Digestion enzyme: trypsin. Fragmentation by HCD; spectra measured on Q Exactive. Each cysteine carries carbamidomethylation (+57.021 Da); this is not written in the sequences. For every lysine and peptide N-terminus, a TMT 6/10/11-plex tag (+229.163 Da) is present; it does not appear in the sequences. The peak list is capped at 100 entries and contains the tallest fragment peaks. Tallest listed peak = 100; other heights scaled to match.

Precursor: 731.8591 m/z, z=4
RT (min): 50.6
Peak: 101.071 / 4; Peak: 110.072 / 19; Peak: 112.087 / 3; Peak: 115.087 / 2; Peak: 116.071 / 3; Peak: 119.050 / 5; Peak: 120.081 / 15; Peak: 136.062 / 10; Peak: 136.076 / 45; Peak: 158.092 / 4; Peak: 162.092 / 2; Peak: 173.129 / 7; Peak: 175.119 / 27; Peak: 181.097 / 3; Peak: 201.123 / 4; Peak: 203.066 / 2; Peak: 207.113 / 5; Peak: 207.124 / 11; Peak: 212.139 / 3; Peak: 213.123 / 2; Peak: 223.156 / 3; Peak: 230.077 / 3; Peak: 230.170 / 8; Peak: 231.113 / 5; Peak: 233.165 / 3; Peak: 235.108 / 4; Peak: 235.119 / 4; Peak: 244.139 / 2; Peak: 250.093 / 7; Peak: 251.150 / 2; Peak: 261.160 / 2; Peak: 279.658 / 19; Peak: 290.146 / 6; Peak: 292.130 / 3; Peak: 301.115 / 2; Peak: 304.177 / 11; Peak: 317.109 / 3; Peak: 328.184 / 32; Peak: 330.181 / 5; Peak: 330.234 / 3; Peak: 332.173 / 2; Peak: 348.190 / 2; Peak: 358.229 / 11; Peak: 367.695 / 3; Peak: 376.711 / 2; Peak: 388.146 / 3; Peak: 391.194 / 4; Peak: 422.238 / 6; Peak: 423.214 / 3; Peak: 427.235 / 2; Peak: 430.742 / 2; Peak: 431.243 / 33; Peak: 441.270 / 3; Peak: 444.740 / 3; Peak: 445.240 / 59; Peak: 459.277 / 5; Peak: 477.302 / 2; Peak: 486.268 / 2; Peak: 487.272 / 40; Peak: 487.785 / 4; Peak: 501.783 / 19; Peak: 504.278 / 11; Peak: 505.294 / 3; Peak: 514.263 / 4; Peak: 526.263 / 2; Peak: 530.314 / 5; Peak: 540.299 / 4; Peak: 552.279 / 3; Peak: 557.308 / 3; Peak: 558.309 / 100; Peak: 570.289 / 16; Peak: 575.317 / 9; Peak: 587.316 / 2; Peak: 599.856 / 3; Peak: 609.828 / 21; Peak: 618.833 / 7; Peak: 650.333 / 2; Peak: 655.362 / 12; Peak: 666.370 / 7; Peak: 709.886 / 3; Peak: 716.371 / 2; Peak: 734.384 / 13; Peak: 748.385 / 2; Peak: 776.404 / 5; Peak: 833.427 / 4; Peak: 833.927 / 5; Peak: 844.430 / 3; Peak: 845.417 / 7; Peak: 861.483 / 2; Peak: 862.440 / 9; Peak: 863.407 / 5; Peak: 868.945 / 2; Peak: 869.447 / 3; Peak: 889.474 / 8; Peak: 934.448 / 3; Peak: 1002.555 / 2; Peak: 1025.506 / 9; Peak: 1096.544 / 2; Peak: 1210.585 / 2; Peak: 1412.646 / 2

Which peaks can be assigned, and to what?
101.071 = immonium Q | 110.072 = immonium H | 112.087 = immonium R-NH3 | 120.081 = immonium F | 136.076 = immonium Y | 173.129 = internal SI-CO | 201.123 = internal SI | 203.066 = internal SD | 207.113 = internal FS-CO | 207.124 = internal PH-CO | 223.156 = internal HI-CO | 230.077 = internal DN | 230.170 = intact tag | 233.165 = internal IF-CO | 235.108 = internal FS | 235.119 = internal PH | 251.150 = internal HI | 261.160 = internal IF | 290.146 = y2+ | 292.130 = internal YQ | 301.115 = internal DNA | 317.109 = internal SDN | 330.181 = internal IFS-H2O | 330.234 = a1+ | 332.173 = internal PPH | 348.190 = internal IFS | 358.229 = b1+ | 388.146 = y3-NH3+ | 445.240 = b6++ | 459.277 = a2+ | 486.268 = internal LTDR | 487.272 = b2+ | 501.783 = b7++ | 530.314 = a3+ | 540.299 = b3-H2O+ | 558.309 = b3+ | 575.317 = b8++ | 609.828 = b9-H2O++ | 618.833 = b9++ | 655.362 = b4+ | 666.370 = b10-H2O++ | 709.886 = b11-H2O++ | 776.404 = b12++ | 833.427 = b13++ | 833.927 = b13++ isotope | 861.483 = a6+ | 868.945 = b14++ | 869.447 = b14++ isotope | 889.474 = b6+ | 1002.555 = b7+

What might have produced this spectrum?
1. QEAPPHIFSISDNAYQFMLTDRD: 0.99